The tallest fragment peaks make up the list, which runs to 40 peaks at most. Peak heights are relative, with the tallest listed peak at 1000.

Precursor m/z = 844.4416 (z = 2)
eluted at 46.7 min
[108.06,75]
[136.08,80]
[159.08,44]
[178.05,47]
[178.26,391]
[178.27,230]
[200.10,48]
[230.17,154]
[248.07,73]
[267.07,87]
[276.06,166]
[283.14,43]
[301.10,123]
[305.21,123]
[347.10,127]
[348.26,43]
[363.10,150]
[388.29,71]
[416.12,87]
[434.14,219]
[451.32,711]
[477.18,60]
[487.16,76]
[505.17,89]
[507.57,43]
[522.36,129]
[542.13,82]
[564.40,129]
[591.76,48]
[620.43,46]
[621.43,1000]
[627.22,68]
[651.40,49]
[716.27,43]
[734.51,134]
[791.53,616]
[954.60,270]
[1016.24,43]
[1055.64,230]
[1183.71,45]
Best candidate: ASC(+57.02)DAQTYGIGLK(+304.21) 99%
Modifications: carbamidomethylation on C3 and a TMTpro tag on K13; Chemical formula: C66[13C]7H119N17[15N]2O24S; Calculated monoisotopic mass: 1686.8572 Da; Precursor error: +6.8 ppm; Protein's organism: Mus musculus; Observed mass: 1686.869 Da; Order taken from the database: A1-S2, C3-D4
Peak labels:
* 136.08 = imm. Y
* 159.08 = b2
* 200.10 = internal-AQ
* 248.07 = internal-SC(+57.02)
* 276.06 = internal-C(+57.02)D
* 301.10 = b3-H2O
* 305.21 = whole tag
* 347.10 = internal-C(+57.02)DA
* 363.10 = internal-SC(+57.02)D
* 416.12 = b4-H2O
* 434.14 = b4
* 451.32 = y1
* 477.18 = a5
* 487.16 = b5-H2O
* 505.17 = b5
* 564.40 = y2
* 621.43 = y3
* 716.27 = b7-H2O
* 734.51 = y4
* 791.53 = y5
* 954.60 = y6
* 1055.64 = y7

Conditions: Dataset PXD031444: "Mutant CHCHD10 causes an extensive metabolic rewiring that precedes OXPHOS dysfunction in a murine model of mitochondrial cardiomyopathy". The sample under study is from Mus musculus. Experimental condition: material: heart. Digestion was done with trypsin. Spectra from Orbitrap Fusion Lumos, fragmentation method HCD.